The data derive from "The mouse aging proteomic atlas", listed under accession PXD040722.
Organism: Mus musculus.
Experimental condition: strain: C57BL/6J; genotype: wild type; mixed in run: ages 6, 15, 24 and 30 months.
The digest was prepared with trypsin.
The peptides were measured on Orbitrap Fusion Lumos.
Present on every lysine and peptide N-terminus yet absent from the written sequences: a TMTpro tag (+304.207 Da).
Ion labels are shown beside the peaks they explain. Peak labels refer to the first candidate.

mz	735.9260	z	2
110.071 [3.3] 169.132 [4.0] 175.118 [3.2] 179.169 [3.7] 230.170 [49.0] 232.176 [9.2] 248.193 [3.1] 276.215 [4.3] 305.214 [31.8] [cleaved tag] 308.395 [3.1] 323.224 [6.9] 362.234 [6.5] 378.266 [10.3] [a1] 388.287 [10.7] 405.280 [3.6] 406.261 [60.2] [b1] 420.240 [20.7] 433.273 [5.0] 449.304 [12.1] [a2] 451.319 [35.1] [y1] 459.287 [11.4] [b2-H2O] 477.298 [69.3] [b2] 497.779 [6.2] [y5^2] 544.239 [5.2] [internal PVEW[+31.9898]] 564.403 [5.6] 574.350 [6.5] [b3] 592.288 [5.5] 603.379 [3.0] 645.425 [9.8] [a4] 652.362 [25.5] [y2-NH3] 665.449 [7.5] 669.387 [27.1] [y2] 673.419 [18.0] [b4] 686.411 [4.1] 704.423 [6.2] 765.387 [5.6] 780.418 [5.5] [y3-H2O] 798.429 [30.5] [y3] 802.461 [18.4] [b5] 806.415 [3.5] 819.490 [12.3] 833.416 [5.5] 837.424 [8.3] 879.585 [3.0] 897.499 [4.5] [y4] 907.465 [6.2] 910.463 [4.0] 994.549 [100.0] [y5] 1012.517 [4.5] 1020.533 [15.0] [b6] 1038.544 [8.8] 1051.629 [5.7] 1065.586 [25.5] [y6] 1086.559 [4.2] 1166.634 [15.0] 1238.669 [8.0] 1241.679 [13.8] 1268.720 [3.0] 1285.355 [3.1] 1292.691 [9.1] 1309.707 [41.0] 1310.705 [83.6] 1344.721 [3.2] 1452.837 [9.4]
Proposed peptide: TAPVEW[+31.9898]K (0.90)
Modified residues: dioxidation on W6 | Elemental formula: C55[13C]14H109N11[15N]4O19 | Mass error: -0.1 ppm | Bond coverage: 6 of 6 | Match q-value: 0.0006 | Source protein: Obscurin (Obscn, A2AAJ9) | Location: 4157-4163 | Taxon: Mus musculus